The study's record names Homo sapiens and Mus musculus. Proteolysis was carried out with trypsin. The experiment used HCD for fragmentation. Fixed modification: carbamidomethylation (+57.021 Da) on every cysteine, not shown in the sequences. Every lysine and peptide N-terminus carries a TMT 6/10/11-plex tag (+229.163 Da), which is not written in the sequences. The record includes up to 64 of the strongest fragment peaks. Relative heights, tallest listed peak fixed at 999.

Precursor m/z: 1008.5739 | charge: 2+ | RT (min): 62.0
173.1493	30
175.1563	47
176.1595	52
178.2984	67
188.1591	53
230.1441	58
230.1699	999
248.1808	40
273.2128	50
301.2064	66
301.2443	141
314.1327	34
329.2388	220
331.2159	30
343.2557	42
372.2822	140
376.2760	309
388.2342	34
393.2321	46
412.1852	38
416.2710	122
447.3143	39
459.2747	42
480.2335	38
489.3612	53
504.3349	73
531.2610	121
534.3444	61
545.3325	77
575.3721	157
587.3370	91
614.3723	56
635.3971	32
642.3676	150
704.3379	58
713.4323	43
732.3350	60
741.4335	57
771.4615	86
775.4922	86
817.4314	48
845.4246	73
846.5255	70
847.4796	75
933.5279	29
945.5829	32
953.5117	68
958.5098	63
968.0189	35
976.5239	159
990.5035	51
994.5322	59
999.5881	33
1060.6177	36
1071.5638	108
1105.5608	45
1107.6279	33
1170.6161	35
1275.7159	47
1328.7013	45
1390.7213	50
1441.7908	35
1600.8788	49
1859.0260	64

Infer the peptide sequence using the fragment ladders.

The precursor's neutral mass is 2015.133 Da, given m/z 1008.5739 and charge 2+.

From a start of water plus a proton (19.018), the y ions read from the C-terminal end:
y1 376.2760: +357.2582 = K(+229.16)
y2 504.3349: +128.0589 = Q
y3 575.3721: +71.0372 = A
y5 775.4922: +200.1201 = a gap, perhaps L/I + S, or T + V
y6 846.5255: +71.0333 = A
y7 945.5829: +99.0574 = V
y8 1060.6177: +115.0348 = D
y ion 1275.7159: +215.0982 = a gap, perhaps N + T, or Q + S
y ion 1600.8788: +325.1629 = an open gap
Gap from the last y ion to MH+: 415.26 = a gap, perhaps W, or S + V, after taking off the terminal +229.16

b ladder, starting at 1.007 for a proton, read from the N-terminus:
b1 329.2388: +328.2315 = V with the terminal +229.16
b2 416.2710: +87.0322 = S
b4 642.3676: +226.0966 = a gap, perhaps E + P
b5 741.4335: +99.0659 = V
b ion 1071.5638: +330.1303 = an open gap
b ion 1170.6161: +99.0523 = V
b ion 1328.7013: +158.0852 = a gap, perhaps A + S, or G + T
b ion 1441.7908: +113.0895 = L/I
Step from the last b ion to MH+ less water: 556.34 = an open gap

Between the cleavages of b 1328.7013 and y 775.4922, by the precursor mass: 87.05 = S

Result: VS(226.0966 Da)V(215.0982 Da)DVASLAQK, incomplete where a mass is shown. Read L as L or I.

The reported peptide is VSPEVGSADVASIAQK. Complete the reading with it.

PE accounts for the 226.0966 gap (calc. 226.095).
GSA accounts for the 215.0982 gap (calc. 215.091).
Its calculated mass is 2015.130 Da, and the precursor gives 2015.133.

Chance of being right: 99%
Fragment matches: 376.2760 [y1]; 504.3349 [y2]; 575.3721 [y3]; 775.4922 [y5]; 846.5255 [y6]; 945.5829 [y7]; 1060.6177 [y8]; 1275.7159 [y11]; 1600.8788 [y14]; 329.2388 [b1]; 416.2710 [b2]; 642.3676 [b4]; 741.4335 [b5]; 1071.5638 [b9]; 1170.6161 [b10]; 1328.7013 [b12]; 1441.7908 [b13]; 301.2443 [a1]; 614.3723 [a4]; 314.1327 [internal SPE]; 230.1699 [whole tag]